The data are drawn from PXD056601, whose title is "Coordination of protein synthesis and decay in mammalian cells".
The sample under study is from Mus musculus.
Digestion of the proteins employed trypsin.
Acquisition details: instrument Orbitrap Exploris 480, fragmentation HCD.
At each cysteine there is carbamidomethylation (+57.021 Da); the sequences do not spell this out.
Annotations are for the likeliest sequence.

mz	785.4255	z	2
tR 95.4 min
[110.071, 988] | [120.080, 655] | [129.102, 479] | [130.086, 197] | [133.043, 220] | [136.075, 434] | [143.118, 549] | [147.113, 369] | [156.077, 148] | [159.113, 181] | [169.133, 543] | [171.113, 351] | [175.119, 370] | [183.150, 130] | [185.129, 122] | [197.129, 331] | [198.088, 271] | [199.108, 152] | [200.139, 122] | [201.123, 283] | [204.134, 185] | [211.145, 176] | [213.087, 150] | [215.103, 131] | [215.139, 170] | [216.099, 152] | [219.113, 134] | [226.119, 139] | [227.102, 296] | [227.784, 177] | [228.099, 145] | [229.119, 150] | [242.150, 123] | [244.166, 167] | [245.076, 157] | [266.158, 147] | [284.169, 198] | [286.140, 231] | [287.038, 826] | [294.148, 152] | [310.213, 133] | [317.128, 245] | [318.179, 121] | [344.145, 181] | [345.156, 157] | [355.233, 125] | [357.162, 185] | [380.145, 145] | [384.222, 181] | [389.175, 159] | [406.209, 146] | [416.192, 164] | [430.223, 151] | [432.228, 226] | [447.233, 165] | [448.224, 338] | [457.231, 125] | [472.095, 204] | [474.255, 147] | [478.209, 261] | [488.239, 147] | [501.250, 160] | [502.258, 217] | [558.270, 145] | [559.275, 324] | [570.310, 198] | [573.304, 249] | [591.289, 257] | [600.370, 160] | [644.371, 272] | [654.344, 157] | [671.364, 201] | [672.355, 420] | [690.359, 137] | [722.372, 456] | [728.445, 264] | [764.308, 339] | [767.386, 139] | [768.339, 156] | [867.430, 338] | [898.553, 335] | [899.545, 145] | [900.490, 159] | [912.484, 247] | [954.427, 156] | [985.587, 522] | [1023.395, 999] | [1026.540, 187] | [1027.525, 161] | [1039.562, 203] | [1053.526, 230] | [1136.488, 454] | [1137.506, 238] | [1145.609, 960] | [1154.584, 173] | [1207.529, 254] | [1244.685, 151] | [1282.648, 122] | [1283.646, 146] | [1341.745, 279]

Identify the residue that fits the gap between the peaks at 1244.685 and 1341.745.
The difference is 97.060, which corresponds to proline (P), residue mass 97.053.

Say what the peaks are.
175.119 is y1+ +R; 728.445 is y6+; 898.553 is y8+ +GL; 985.587 is y9+ +S; 1145.609 is y10+ +C; 573.304 is y10++; 1244.685 is y11+ +V; 1341.745 is y12+ +P; 671.364 is y12++; 229.119 is b2+ +VE; 1282.648 is b12+; 201.123 is a2+; 133.043 is imm. C(cam); 1283.646 is b12+ isotope

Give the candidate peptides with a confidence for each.
1. VEPVCSGLQAQILR: firm, 99%

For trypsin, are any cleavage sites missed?
No missed sites.